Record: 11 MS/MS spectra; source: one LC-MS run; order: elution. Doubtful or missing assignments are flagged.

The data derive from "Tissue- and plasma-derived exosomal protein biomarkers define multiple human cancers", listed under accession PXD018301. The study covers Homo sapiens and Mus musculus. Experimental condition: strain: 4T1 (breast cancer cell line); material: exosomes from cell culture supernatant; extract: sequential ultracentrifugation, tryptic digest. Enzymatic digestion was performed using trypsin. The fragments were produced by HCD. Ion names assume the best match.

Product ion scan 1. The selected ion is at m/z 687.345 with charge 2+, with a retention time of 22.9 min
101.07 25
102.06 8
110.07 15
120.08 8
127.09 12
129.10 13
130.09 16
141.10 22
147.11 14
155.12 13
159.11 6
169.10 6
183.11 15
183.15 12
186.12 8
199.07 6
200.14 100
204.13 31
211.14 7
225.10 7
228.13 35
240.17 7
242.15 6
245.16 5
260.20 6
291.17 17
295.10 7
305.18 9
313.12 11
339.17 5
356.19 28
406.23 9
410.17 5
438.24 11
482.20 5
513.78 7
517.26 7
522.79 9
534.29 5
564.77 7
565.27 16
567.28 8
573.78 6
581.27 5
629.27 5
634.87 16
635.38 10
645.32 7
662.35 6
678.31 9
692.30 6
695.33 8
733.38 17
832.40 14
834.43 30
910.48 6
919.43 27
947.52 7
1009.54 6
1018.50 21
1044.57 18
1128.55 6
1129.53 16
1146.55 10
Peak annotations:
200.14  a2+
228.13  b2+
356.19  b3+
919.43  y7+
101.07  immonium Q
1018.50  y8+
130.09  y1-NH3+
565.27  y9-NH3++
1129.53  y9-NH3+
110.07  immonium H
832.40  y6+
147.11  y1+
129.10  y1-H2O+
438.24  b4-NH3+
1146.55  y9+
678.31  y5-NH3+
695.33  y5+
567.28  y4+
120.08  immonium F
564.77  y9-H2O++
225.10  int SH
1128.55  y9-H2O+
242.15  int IQ
573.78  y9++
339.17  b3-NH3+
Candidates: {"NIQVSHQE[Carbamidomethyl]FSK": 0.20, "NIQVSHQEFSK[Carbamidomethyl]": 0.15}
Same sequence; the site is what is uncertain.
Precursor neutral mass: 1372.675 Da

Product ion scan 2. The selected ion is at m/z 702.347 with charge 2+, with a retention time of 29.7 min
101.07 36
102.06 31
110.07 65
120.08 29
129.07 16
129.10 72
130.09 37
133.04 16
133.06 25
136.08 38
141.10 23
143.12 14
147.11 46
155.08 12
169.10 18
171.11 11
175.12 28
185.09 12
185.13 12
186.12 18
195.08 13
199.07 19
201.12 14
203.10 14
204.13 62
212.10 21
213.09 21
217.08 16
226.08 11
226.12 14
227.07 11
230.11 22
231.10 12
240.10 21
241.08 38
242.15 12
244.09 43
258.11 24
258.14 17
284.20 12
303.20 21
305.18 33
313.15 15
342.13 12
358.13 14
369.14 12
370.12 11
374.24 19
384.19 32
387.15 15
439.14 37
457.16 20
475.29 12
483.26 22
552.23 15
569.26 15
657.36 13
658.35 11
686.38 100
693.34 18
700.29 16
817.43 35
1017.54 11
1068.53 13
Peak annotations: no assignments
Candidates: not identified
Precursor neutral mass: 1402.679 Da

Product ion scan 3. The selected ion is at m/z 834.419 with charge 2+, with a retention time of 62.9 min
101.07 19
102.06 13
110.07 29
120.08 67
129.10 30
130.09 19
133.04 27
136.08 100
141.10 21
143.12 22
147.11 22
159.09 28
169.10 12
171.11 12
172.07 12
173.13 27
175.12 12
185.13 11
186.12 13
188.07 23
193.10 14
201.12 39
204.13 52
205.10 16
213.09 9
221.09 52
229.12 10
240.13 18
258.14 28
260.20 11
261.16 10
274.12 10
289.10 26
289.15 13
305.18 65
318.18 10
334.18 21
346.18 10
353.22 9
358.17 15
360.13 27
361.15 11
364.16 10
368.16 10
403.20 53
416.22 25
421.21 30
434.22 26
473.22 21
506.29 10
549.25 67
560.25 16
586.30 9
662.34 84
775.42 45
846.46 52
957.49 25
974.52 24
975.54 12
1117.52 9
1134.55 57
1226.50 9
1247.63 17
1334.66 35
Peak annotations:
136.08  immonium Y
662.34  y5+
549.25  y4+
305.18  y2+
1134.55  y9+
403.20  b4-H2O+
221.09  b2+
846.46  y7+
204.13  y1+
775.42  y6+
201.12  int IS
1334.66  y11+
421.21  b4+
258.14  int GIS
173.13  int IS-CO
360.13  int C[Carbamidomethyl]QA
133.04  immonium C(cam)
434.22  y3+
289.10  int C[Carbamidomethyl]Q
957.49  y8-NH3+
416.22  y3-H2O+
974.52  y8+
143.12  int GI-CO
334.18  b3+
473.22  int LC[Carbamidomethyl]QA
101.07  immonium Q
240.13  int GIS-H2O
1247.63  y10+
193.10  a2+
102.06  immonium E
186.12  y1-H2O+
171.11  int GI
361.15  int SLC[Carbamidomethyl]
185.13  int AI
229.12  int LD
274.12  int LC[Carbamidomethyl]
1117.52  y9-NH3+
Candidates: {"YGISLC[Carbamidomethyl]QAILDETK[Carbamidomethyl]": 0.25, "YGISLC[Carbamidomethyl]QAILDE[Carbamidomethyl]TK": 0.25}
Same sequence; the site is what is uncertain.
Precursor neutral mass: 1666.823 Da

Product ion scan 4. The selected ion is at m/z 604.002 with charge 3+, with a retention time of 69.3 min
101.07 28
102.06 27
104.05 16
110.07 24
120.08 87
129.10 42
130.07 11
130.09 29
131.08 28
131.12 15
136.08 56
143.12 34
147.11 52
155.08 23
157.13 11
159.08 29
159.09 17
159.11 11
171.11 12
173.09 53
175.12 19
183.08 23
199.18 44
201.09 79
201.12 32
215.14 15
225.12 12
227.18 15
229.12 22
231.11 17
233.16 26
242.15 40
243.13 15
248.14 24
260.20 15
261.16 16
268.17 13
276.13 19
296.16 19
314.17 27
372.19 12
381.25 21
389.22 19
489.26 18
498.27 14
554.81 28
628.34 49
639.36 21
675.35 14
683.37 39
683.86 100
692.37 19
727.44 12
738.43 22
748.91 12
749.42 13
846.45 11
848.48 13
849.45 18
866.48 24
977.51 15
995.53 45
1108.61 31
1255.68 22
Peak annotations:
683.86  y11-NH3++
120.08  immonium F
201.09  b2+
173.09  a2+
147.11  y1+
628.34  y10++
995.53  y8+
199.18  int LI-CO
129.10  y1-H2O+
242.15  int IQ
683.37  b11++
143.12  int GI-CO
1108.61  y9+
130.09  y1-NH3+
101.07  immonium Q
554.81  y9++
102.06  a1+
314.17  b3+
233.16  int FL-CO
248.14  int QF-CO
866.48  y7+
110.07  immonium H
183.08  b2-H2O+
1255.68  y10+
738.43  y6+
639.36  y5+
389.22  int IQF
692.37  y11++
296.16  b3-H2O+
276.13  int QF
849.45  y7-NH3+
489.26  y8-H2O++
261.16  int FL
977.51  y8-H2O+
243.13  int LE
215.14  int LE-CO
260.20  y2+
227.18  int LI
498.27  y8++
749.42  y12++ M+1
225.12  int LE-H2O
748.91  y12++
171.11  int GI
159.11  y3++
Candidates: {"EALIQFLEQVH[Carbamidomethyl]QGIK": 0.70}
Precursor neutral mass: 1808.984 Da

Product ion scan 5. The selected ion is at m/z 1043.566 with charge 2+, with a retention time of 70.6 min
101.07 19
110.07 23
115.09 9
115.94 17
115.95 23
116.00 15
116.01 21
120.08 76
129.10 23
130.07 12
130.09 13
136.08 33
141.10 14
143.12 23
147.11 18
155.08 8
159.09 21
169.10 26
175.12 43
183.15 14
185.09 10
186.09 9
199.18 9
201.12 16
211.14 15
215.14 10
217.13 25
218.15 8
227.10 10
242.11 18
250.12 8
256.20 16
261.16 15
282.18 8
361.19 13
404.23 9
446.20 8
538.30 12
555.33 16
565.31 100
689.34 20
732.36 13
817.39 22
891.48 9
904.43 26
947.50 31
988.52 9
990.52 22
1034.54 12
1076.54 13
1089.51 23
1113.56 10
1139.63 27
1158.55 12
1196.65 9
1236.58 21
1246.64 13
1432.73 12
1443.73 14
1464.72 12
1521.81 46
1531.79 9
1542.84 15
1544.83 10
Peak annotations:
565.31  y5+
120.08  immonium F
1521.81  b13+
175.12  y1+
947.50  y9+
1139.63  b9+
143.12  a1+
159.09  immonium W
555.33  b4+
256.20  a2+
211.14  int PI
183.15  int PI-CO
1076.54  y10+
1246.64  y12+
538.30  b4-NH3+
1034.54  p-H2O++
1432.73  y13+
1531.79  y14+
1196.65  b10+
155.08  int GP
Candidates: {"[Carbamidomethyl]-LIRDVWGIEGPIDAAFTR": 0.20, "LIRD[Carbamidomethyl]VWGIEGPIDAAFTR": 0.10}
Same sequence; the site is what is uncertain.
Precursor neutral mass: 2085.117 Da

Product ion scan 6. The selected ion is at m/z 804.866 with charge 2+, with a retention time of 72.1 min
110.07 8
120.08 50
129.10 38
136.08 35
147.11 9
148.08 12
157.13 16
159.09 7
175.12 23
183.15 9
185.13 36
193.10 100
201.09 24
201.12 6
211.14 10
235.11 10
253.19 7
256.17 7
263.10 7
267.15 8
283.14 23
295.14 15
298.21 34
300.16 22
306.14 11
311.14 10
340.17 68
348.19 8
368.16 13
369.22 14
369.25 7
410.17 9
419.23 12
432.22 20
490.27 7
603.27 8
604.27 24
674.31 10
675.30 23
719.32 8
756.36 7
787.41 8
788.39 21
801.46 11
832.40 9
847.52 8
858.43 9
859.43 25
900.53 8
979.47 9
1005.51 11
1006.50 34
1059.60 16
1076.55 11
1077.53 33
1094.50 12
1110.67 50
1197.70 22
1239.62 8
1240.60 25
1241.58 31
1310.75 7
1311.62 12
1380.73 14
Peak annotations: no assignments
Candidates: no reliable match
Precursor neutral mass: 1607.717 Da

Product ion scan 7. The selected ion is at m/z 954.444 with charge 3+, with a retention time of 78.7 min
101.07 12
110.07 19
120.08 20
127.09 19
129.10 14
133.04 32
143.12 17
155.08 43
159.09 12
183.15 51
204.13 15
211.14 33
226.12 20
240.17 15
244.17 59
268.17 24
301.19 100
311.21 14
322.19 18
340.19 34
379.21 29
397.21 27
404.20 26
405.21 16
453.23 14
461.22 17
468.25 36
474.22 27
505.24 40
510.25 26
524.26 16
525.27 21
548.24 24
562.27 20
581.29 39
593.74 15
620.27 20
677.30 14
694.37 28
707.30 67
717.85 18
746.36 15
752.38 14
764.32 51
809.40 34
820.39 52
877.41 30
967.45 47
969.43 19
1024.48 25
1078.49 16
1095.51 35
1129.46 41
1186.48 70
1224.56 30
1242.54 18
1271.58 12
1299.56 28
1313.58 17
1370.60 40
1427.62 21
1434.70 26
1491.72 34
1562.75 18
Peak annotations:
1186.48  b10+
707.30  y6+
244.17  y2+
820.39  y7+
183.15  int PL-CO
967.45  y8+
155.08  int GP
1129.46  b9+
1370.60  b12+
505.24  y4+
581.29  b5+
468.25  int PLEQ
1095.51  y9+
1491.72  y13+
809.40  b7+
340.19  int PLE
211.14  int PL
133.04  immonium C(cam)
1224.56  y10+
379.21  b3+
694.37  b6+
1299.56  b11+
397.21  int GPLE
510.25  b4+
404.20  y3+
1434.70  y12+
268.17  int GPL
1427.62  b13+
120.08  immonium F
226.12  int AGP
620.27  y5+
969.43  b8+
127.09  int GP-CO
110.07  immonium H
1562.75  y14+
717.85  y12++
1078.49  y9-NH3+
405.21  b7++
746.36  y13++
593.74  b10++
129.10  y1-H2O+
1271.58  a11+
101.07  immonium Q
Candidates: {"AIH[Carbamidomethyl]MALDC[Carbamidomethyl]C[Carbamidomethyl]GIAGPLEQFISDTC[Carbamidomethyl]PK": 0.45, "AIHM[Carbamidomethyl]ALDC[Carbamidomethyl]C[Carbamidomethyl]GIAGPLEQFISDTC[Carbamidomethyl]PK": 0.15}
Same sequence; the site is what is uncertain.
Precursor neutral mass: 2860.310 Da

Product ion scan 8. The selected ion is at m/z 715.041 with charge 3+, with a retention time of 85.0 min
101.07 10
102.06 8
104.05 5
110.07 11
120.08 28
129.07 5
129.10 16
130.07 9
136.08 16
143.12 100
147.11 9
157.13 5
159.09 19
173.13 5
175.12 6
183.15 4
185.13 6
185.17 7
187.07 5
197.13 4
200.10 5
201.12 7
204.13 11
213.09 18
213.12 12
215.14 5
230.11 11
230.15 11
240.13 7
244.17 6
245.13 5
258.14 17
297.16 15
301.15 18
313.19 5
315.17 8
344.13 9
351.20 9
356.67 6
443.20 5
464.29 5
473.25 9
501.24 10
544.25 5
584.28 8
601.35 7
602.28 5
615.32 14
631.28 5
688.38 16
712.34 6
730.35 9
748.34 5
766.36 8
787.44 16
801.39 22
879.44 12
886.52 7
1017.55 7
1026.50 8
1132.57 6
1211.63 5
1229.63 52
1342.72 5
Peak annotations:
143.12  a1+
1229.63  y11+
120.08  immonium F
801.39  b7+
159.09  immonium W
213.09  int PD
301.15  int TQA
258.14  b2+
129.10  y1-H2O+
688.38  y6+
787.44  y7+
297.16  b3-H2O+
615.32  y11++
230.11  int TQ
110.07  immonium H
204.13  y2+
230.15  a2+
101.07  immonium Q
501.24  b4+
473.25  a4+
147.11  y1+
351.20  y3+
344.13  int PDM
730.35  b6+
584.28  b5-H2O+
315.17  b3+
601.35  y5+
1017.55  y9+
886.52  y8+
240.13  b2-H2O+
185.13  int AL
1132.57  y10+
712.34  b6-H2O+
1342.72  y12+
464.29  y4+
443.20  int PDMV
200.10  int QA
157.13  int AL-CO
1211.63  y11-H2O+
313.19  int QAL
104.05  immonium M
Candidates: {"[Carbamidomethyl]-ISGWTQALPDMVVSHLFGK": 0.70}
Precursor neutral mass: 2142.101 Da

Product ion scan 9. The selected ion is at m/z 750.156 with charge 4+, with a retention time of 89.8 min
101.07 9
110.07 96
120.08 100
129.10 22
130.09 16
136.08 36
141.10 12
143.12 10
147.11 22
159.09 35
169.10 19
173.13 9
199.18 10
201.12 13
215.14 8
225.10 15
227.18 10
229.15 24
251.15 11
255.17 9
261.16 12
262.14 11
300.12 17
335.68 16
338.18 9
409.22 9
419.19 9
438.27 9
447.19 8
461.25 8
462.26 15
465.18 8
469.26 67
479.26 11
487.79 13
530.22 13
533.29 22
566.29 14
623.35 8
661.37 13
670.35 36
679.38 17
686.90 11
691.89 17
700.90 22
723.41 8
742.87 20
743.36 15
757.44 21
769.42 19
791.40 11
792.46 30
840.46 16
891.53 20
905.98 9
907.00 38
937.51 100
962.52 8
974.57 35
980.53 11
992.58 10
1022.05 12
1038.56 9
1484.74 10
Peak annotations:
937.51  y9+
120.08  immonium F
110.07  immonium H
469.26  y9++
907.00  b17++
670.35  y6+
974.57  b9-H2O+
792.46  b7+
129.10  y1-H2O+
147.11  y1+
533.29  y5+
700.90  b13++
757.44  b14++
742.87  y14++
891.53  b8+
769.42  y7+
169.10  int PA
679.38  b6+
691.89  b13-H2O++
300.12  int PSD
840.46  y8+
335.68  y6++
130.09  y1-NH3+
462.26  y4+
225.10  int SH
566.29  b5+
201.12  int LS
487.79  b9-H2O++
661.37  b6-H2O+
141.10  int PA-CO
1022.05  b19-H2O++
262.14  y2+
479.26  b4+
980.53  b18++
251.15  int HL
1484.74  y14+
992.58  b9+
227.18  a2+
173.13  int LS-CO
338.18  int LSH
255.17  b2+
1038.56  y10+
409.22  int LASH
215.14  int TL
447.19  int PSDF
461.25  b4-H2O+
Candidates: {"[Formyl]-LLSHSLLVTLASHLPSDFTPAVHASLDK": 0.65, "LLS[Formyl]HSLLVTLASHLPSDFTPAVHASLDK": 0.20}
Same sequence; the site is what is uncertain.
Precursor neutral mass: 2996.595 Da

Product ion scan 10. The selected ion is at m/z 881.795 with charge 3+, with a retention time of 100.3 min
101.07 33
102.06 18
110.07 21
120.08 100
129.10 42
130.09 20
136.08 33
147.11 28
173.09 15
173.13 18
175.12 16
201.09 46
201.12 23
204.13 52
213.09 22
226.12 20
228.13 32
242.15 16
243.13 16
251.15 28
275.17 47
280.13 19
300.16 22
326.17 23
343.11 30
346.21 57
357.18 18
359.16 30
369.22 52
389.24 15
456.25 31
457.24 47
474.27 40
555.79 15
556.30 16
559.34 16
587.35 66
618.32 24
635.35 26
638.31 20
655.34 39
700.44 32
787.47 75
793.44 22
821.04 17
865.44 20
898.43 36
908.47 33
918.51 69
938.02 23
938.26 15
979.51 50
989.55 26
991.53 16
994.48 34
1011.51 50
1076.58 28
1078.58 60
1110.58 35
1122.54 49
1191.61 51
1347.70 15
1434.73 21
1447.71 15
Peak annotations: no assignments
Candidates: no peptide assigned
Precursor neutral mass: 2642.363 Da

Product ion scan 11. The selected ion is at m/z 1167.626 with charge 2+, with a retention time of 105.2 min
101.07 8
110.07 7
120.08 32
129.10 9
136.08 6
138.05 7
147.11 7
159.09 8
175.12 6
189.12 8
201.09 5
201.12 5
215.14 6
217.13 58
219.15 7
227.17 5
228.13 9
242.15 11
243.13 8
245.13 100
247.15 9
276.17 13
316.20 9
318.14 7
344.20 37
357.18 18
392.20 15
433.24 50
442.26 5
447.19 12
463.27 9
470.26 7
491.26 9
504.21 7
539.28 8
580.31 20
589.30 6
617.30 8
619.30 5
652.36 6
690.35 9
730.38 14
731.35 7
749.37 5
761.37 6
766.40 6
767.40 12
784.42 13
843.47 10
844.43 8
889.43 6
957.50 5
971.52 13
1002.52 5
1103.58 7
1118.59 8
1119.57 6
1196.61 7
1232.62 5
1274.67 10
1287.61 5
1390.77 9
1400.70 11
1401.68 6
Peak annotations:
433.24  y4+
344.20  int PFV
120.08  immonium F
580.31  y5+
357.18  b3+
392.20  int FPF
730.38  int PYE[Carbamidomethyl]GLL
784.42  b7+
447.19  int PYE[Carbamidomethyl]
767.40  b7-NH3+
1400.70  b12+
491.26  int FPFV
101.07  immonium Q
539.28  b5-H2O+
243.13  b2+
617.30  int PYE[Carbamidomethyl]GL
189.12  y2+
470.26  b4+
504.21  int PYE[Carbamidomethyl]G
215.14  a2+
136.08  immonium Y
652.36  b6-H2O+
1287.61  b11+
442.26  a4+
Candidates: {"LENLSLNPYE[Carbamidomethyl]GLLLQFPFVA": 0.35}
Precursor neutral mass: 2333.237 Da